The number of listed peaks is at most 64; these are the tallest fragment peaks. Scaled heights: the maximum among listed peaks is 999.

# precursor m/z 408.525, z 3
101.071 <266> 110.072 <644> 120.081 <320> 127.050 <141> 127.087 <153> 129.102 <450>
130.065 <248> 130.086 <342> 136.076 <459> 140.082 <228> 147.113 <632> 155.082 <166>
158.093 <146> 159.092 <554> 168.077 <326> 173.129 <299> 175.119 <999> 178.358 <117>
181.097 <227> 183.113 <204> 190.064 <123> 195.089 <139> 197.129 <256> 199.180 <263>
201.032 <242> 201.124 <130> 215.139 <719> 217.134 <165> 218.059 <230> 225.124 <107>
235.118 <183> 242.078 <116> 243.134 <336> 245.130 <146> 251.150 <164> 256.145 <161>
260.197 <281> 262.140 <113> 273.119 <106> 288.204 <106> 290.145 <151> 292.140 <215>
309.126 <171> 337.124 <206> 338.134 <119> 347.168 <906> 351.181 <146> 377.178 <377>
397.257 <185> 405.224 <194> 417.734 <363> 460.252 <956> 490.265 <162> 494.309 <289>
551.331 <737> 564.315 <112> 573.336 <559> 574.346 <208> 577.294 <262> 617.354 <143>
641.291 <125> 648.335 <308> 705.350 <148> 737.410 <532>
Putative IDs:
- GC(+57.02)DGPWGPHIK (prob. 0.99)
Modified residues: carbamidomethylation on C2; Formula: C54H78N16O15S; Cleavages seen: 8 of 10; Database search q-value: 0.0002; Protein: Succinate dehydrogenase flavoprotein subunit (VC_2089, Q9KQB1); Protein's organism: Vibrio cholerae; Stretches of unproven order: G1-C2, D3-G4
Ion assignments: [(551.331, "y5+"), (110.072, "immonium H"), (147.113, "y1+"), (159.092, "immonium W"), (737.410, "y6+"), (129.102, "y1-H2O+"), (417.734, "y7++"), (130.086, "y1-NH3+"), (494.309, "y4+"), (260.197, "y2+"), (218.059, "b2+"), (292.140, "internal GPH"), (405.224, "internal GPHI"), (397.257, "y3+"), (190.064, "a2+")]

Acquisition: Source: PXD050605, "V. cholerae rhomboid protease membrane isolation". Organism of origin: Vibrio cholerae O1 biovar El Tor str. N16961. Proteins were proteolysed with trypsin. The instrument was Orbitrap Fusion Lumos.